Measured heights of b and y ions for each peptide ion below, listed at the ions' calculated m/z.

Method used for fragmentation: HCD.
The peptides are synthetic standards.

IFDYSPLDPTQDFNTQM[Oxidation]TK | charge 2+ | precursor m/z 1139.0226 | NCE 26
147.113 1.75% y1+
248.160 8.77% y2+
261.160 17.54% b2+
376.187 66.65% b3+
395.196 19.30% y3+
523.254 12.28% y4+
539.250 12.28% b4+
624.302 17.54% y5+
626.282 50.88% b5+
663.803 8.77% y11++
721.317 5.26% y12++
723.335 12.28% b6+
738.345 17.54% y6+
826.385 71.92% y14++
836.419 14.04% b7+
869.901 17.54% y15++
885.413 17.54% y7+
951.446 36.84% b8+
1000.440 22.80% y8+
1128.499 12.28% y9+
1229.547 5.26% y10+
1326.599 100.00% y11+
1441.626 24.56% y12+
1651.763 24.56% y14+
1653.743 31.57% b14+
1738.795 1.75% y15+

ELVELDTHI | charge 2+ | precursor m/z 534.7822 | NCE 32
132.102 2.00% y1+
243.134 81.01% b2+
269.161 91.99% y2+
299.663 1.00% y5++
342.202 11.00% b3+
370.208 62.99% y3+
413.719 5.00% y7++
471.245 3.00% b4+
485.235 66.02% y4+
598.320 85.01% y5+
727.362 100.00% y6+
826.430 60.01% y7+
939.515 2.00% y8+

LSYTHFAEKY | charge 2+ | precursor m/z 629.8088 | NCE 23
182.081 28.00% y1+
201.123 35.01% b2+
310.176 48.00% y2+
364.187 4.00% b3+
397.695 7.00% y6++
439.219 21.00% y3+
448.219 12.00% y7++
465.234 13.00% b4+
475.224 1.00% b8++
510.256 21.00% y4+
529.751 85.99% y8++
539.272 79.98% b9++
573.267 93.99% y9++
602.293 24.00% b5+
657.324 36.01% y5+
749.362 26.00% b6+
794.383 41.99% y6+
820.399 27.00% b7+
895.431 40.99% y7+
949.441 100.00% b8+
1058.494 38.99% y8+
1077.536 17.00% b9+
1145.526 23.00% y9+

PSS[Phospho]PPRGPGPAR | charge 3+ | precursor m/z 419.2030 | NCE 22
175.119 3.00% y1+
185.092 7.00% b2+
351.652 5.00% b6++
352.090 23.00% b3+
355.706 2.00% y7++
380.163 2.00% b7++
404.233 14.00% y8++
452.759 100.00% y9++
497.283 2.00% y5+
536.258 13.00% y10++
554.305 3.00% y6+
579.774 39.99% y11++

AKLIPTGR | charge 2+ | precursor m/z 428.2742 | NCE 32
175.119 4.00% y1+
200.139 26.00% b2+
215.624 2.00% y4++
232.140 1.00% y2+
313.223 18.01% b3+
333.188 2.00% y3+
392.756 4.00% y7++
426.307 6.00% b4+
430.241 100.00% y4+
543.325 40.99% y5+
656.409 81.98% y6+

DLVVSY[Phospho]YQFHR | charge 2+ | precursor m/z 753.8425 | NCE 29
175.119 20.00% y1+
229.118 83.98% b2+
312.178 10.00% y2+
328.187 60.01% b3+
427.255 10.00% b4+
459.246 12.00% y3+
540.719 18.99% y7++
587.305 9.00% y4+
590.253 39.99% y8++
639.787 24.00% y9++
750.368 18.01% y5+
993.398 21.00% y6+
1080.430 100.00% y7+
1179.498 83.98% y8+
1278.567 13.00% y9+

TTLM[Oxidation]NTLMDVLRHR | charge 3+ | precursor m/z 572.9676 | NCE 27
175.119 2.38% y1+
203.103 25.00% b2+
316.187 3.57% b3+
340.719 4.76% y5++
463.222 3.57% b4+
463.753 4.76% y7++
520.295 11.90% y8++
570.819 10.71% y9++
577.265 1.19% b5+
627.840 59.52% y10++
680.431 1.19% y5+
701.358 79.79% y11++
757.900 100.00% y12++
808.424 11.90% y13++

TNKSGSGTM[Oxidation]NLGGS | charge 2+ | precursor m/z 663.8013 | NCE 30
106.050 32.81% y1+
163.071 29.69% y2+
216.098 89.06% b2+
220.093 39.06% y3+
333.177 53.12% y4+
344.193 25.00% b3+
431.225 39.06% b4+
440.695 26.56% b9++
488.246 26.56% b5+
497.717 100.00% b10++
554.259 51.56% b11++
575.278 34.38% b6+
632.300 57.81% b7+
880.383 59.38% b9+
896.378 21.88% y10+
994.426 82.81% b10+
1107.510 35.94% b11+
1111.505 25.00% y12+

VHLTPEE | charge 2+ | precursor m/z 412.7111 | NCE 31
148.060 89.01% y1+
237.135 87.01% b2+
277.103 3.00% y2+
350.219 66.02% b3+
374.156 11.00% y3+
451.266 100.00% b4+
548.319 4.00% b5+
677.362 6.00% b6+

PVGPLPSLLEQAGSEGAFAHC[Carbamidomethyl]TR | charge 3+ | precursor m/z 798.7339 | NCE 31
175.119 14.00% y1+
197.128 22.00% b2+
254.150 26.00% b3+
276.167 4.00% y2+
287.132 7.00% y4++
351.203 3.00% b4+
396.185 3.00% y6++
431.703 3.00% y7++
436.197 18.99% y3+
460.214 12.00% y8++
464.287 35.01% b5+
524.735 3.00% y9++
568.251 5.00% y10++
573.256 33.01% y4+
596.762 9.00% y11++
632.280 11.00% y12++
644.293 45.00% y5+
648.372 4.00% b7+
696.310 4.00% y13++
760.831 5.00% y14++
761.456 17.00% b8+
791.362 35.01% y6+
817.373 12.00% y15++
862.399 14.00% y7+
873.915 13.00% y16++
917.431 11.00% y17++
919.420 50.98% y8+
965.957 100.00% y18++
1003.582 20.00% b10+
1022.499 11.00% y19++
1048.463 21.00% y9+
1071.026 11.00% y20++
1099.537 41.99% y21++
1131.641 10.00% b11+
1135.495 17.00% y10+
1149.071 4.00% y22++
1192.516 54.98% y11+
1202.678 3.00% b12+
1263.553 31.01% y12+
1391.612 14.00% y13+
1520.655 10.00% y14+

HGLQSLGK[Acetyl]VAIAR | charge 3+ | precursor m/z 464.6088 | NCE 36
175.119 27.00% y1+
195.088 17.00% b2+
218.619 2.00% b4++
246.156 13.00% y2+
262.135 3.00% b5++
308.172 20.00% b3+
350.229 1.00% y6++
359.240 26.00% y3+
430.277 100.00% y4+
436.230 26.00% b4+
523.262 32.01% b5+
529.346 85.01% y5+
636.346 13.00% b6+
693.368 13.00% b7+
699.451 13.00% y6+
756.473 54.00% y7+
863.473 14.00% b8+
869.557 2.00% y8+

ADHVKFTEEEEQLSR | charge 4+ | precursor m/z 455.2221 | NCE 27
175.119 17.00% y1+
187.071 2.00% b2+
188.121 4.00% y3++
252.150 2.00% y4++
262.151 100.00% y2+
324.130 13.00% b3+
375.235 89.01% y3+
400.208 3.00% b7++
423.199 12.00% b4+
464.730 9.00% b8++
503.294 27.00% y4+
529.251 24.00% b9++
551.294 3.00% b5+
593.772 35.01% b10++
632.336 4.00% y5+
658.294 35.01% b11++
698.362 4.00% b6+
722.323 5.00% b12++
799.410 3.00% b7+
928.452 5.00% b8+
1057.495 5.00% b9+
1186.537 2.00% b10+

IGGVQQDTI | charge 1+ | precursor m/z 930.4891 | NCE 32
132.102 4.00% y1+
171.113 11.00% b2+
228.134 100.00% b3+
233.150 20.00% y2+
327.203 60.99% b4+
348.177 4.00% y3+
455.261 50.00% b5+
476.235 25.00% y4+
583.320 27.00% b6+
604.294 20.00% y5+
698.347 32.01% b7+
799.394 14.00% b8+
817.405 6.00% y8+